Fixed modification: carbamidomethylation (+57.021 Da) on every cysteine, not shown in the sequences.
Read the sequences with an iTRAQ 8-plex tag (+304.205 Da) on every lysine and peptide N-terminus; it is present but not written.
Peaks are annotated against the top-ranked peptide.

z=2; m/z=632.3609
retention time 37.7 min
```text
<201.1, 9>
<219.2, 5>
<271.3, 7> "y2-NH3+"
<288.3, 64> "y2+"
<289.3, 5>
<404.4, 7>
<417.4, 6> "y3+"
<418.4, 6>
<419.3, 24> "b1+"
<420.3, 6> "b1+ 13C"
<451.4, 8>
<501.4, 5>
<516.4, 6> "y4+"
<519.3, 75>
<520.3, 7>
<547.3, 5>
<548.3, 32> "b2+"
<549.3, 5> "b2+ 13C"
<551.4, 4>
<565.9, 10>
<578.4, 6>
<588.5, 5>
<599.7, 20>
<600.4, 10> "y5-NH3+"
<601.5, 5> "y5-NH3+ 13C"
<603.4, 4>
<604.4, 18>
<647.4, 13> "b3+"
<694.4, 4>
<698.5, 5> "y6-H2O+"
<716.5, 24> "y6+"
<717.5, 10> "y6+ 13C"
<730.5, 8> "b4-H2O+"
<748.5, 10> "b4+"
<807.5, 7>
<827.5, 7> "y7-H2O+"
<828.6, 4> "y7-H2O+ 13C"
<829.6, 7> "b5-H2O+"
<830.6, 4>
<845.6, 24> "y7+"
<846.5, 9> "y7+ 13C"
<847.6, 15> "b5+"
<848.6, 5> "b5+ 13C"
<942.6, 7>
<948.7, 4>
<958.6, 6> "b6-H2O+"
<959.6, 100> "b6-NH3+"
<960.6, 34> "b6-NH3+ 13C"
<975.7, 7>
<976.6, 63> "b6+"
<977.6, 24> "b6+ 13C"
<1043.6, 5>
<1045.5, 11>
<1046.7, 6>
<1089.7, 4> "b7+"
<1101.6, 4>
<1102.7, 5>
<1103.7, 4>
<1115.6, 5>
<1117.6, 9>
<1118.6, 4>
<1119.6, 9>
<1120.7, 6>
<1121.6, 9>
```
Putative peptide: NEVTVELR
Confidence: 99%
Competing matches: nothing close
Monoisotopic mass: 1262.7137 Da; Share of listed intensity explained: 63%; Bonds covered: 7 of 7; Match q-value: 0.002; Source protein: Importin subunit alpha (Kpna3, Q56R18); Residues: 30-37; Observed mass: 1262.707 Da; Order taken from the database: none

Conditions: Species: Rattus rattus. Sample details: material: INS-1E insulinoma cells; strain: INS-1E. Digestion protease: trypsin. Recorded with CID fragmentation (instrument: LTQ Orbitrap Velos). Expect fragment mass errors of up to 0.5 m/z.